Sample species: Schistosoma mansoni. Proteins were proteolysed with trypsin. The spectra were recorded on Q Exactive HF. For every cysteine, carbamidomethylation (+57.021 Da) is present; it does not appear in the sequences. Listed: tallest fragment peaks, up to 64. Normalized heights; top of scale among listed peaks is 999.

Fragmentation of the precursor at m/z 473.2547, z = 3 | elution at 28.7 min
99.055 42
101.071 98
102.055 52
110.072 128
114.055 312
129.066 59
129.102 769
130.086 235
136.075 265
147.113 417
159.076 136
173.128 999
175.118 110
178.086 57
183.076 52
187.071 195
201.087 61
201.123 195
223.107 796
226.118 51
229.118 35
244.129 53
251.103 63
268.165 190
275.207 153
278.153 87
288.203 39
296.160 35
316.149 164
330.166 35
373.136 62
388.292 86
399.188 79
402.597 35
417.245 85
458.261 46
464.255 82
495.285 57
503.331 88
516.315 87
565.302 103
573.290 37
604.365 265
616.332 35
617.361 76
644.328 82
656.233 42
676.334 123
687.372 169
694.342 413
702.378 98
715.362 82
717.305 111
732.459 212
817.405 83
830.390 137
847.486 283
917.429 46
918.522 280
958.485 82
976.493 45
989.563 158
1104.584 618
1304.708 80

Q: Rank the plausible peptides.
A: (+42.01)-ASIDAADKSEIKK (0.99)

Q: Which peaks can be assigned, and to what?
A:
- y1-H2O, 129.10
- y10, 1104.58
- y1, 147.11
- b1, 114.06
- y7, 847.49
- y8, 918.52
- y5, 604.37
- y1-NH3, 130.09
- y6, 732.46
- internal SID, 316.15
- y9, 989.56
- y2, 275.21
- y3, 388.29
- y12, 1304.71
- b8-NH3++, 399.19
- internal DAAD, 373.14
- b2, 201.09
- y9++, 495.29
- b2-H2O, 183.08
- immonium E, 102.06
- internal KSEI, 458.26
- internal SEI, 330.17
- b3-H2O, 296.16

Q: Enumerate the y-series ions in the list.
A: y1, y2, y3, y5, y6, y7, y8, y9, y10 and y12.

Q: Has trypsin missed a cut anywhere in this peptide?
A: 2 missed, following K8 and K12.

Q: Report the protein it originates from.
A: Putative camp-regulated phosphoprotein (G4VC17), residues 2 to 14.

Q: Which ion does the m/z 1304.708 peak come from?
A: Peak at m/z 1304.708, assigned y12: the last 12 residues (SIDAADKSEIKK), charge 1+.